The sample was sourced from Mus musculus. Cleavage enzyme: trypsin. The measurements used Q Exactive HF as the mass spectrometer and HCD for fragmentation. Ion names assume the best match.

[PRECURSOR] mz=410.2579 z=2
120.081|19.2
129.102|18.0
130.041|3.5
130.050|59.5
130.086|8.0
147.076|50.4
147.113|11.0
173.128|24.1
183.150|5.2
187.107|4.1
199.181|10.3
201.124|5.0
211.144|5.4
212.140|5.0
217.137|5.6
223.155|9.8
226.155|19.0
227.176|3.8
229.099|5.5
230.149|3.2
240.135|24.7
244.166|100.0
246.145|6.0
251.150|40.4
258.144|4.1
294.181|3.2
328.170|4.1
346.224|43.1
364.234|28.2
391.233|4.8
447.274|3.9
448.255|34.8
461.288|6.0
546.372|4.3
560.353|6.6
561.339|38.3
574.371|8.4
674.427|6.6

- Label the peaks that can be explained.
  y1-NH3 130.050
y1 147.076
b3-H2O 346.224
b2 251.150
b3 364.234
a2 223.155
b5 574.371
y2 246.145
b4 461.288
a5 546.372

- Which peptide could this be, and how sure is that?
  HLLPLVQ - probable, 95%

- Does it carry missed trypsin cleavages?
  Zero missed sites.